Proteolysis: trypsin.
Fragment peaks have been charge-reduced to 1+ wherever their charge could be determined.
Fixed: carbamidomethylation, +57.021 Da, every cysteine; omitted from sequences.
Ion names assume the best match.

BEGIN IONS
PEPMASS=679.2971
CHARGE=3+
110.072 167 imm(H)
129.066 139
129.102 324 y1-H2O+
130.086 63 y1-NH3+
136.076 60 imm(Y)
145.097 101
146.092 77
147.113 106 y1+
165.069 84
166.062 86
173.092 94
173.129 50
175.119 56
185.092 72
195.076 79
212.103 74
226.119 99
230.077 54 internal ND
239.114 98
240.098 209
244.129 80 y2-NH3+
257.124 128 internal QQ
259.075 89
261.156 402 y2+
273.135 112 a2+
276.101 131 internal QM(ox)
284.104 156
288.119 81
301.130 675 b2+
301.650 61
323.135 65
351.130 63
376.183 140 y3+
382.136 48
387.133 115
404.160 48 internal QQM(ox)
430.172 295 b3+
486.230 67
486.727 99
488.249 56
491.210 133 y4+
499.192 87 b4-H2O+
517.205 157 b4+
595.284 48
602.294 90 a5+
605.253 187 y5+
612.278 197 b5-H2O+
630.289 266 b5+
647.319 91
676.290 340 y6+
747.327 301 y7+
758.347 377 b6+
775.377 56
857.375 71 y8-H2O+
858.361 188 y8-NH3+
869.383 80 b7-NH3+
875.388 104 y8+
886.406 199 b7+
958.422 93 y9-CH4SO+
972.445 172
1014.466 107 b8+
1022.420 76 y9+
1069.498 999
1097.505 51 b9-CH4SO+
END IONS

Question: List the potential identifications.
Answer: YHESLQQQM(ox)QAANDDNK
Confidence in the match: 99%

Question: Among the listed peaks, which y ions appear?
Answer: y1, y2, y3, y4, y5, y6, y7, y8 and y9.

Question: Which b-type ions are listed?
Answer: b2, b3, b4, b5, b6, b7 and b8.

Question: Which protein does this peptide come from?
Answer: SFRICE_003215 (SFRICE_003215, A0A2H1VT64, Spodoptera frugiperda), residues 208 to 224.

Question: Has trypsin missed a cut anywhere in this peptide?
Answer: None present.